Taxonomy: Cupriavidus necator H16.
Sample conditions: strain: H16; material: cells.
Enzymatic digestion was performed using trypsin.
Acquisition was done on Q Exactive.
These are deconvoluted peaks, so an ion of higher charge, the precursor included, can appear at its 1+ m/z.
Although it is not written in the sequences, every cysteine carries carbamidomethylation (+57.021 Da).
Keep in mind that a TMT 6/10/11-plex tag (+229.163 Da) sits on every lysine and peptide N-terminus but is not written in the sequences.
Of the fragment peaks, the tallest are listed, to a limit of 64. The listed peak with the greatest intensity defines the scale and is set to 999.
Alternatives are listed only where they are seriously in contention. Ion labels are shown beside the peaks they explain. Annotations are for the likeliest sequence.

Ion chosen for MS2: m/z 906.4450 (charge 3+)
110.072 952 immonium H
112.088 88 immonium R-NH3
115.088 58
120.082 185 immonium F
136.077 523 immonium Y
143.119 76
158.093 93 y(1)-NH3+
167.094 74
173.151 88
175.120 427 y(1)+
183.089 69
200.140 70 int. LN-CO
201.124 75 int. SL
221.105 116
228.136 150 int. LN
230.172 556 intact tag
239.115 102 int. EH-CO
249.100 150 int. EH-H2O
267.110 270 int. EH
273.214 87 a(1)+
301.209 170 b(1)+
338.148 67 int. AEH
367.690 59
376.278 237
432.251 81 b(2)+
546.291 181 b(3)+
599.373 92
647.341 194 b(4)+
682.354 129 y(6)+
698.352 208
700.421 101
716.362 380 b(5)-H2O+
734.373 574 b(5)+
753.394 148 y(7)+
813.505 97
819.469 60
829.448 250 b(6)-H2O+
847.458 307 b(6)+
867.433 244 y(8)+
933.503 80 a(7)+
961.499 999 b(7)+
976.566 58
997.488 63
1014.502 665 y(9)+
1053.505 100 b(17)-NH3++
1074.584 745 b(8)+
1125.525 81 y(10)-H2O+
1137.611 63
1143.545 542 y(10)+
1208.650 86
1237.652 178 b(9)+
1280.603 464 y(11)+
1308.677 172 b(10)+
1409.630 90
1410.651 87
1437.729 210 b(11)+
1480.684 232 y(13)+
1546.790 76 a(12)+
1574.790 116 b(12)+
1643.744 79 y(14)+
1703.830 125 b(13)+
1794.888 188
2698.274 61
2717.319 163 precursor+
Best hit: AMNTSLNLYAEHEFNASTFTAR [almost certain, 99%]
Chemical formula: C116[13C]4H182N31[15N]O38S
Precursor error: +0.5 ppm
Bonds covered: 17 of 21
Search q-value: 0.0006
Neutral mass: 2716.313 Da